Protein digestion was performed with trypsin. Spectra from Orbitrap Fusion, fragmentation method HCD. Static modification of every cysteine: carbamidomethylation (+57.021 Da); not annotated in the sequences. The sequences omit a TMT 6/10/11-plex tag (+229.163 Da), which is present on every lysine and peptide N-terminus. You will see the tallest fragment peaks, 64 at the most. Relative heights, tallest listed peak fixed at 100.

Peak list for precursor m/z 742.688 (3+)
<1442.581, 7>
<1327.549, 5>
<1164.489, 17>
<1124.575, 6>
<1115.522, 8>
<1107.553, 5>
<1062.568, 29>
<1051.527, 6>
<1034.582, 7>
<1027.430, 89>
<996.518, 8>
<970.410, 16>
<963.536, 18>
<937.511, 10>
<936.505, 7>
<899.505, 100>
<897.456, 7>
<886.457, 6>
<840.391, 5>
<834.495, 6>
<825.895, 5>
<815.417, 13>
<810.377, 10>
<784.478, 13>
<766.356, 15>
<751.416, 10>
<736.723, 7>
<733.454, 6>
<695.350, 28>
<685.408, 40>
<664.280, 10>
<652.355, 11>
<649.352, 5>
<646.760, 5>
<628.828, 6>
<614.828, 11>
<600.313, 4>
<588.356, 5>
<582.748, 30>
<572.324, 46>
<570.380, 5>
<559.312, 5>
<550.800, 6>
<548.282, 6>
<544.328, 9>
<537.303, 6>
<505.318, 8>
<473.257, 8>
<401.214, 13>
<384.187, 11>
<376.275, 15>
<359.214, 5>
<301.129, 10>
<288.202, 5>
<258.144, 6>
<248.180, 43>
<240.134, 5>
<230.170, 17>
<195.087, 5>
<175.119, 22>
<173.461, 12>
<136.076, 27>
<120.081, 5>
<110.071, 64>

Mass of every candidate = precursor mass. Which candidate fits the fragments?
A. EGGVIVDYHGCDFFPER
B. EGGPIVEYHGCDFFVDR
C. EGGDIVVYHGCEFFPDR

A (EGGVIVDYHGCDFFPER).

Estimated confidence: almost certain, 99%
Interpreted peaks:
immonium H: 110.071
immonium F: 120.081
immonium Y: 136.076
y1: 175.119
internal HG: 195.087
whole tag: 230.170
internal YH: 301.129
b1: 359.214
y3-NH3: 384.187
y3: 401.214
b3: 473.257
a4: 544.328
y4: 548.282
b4: 572.324
y9++: 582.748
b9++: 600.313
b10++: 628.828
y10++: 664.280
b5: 685.408
y5: 695.350
b12++: 766.356
b6: 784.478
y6: 810.377
b7: 899.505
y7: 970.410
y8: 1027.430
b8: 1062.568
y9: 1164.489
y10: 1327.549
y11: 1442.581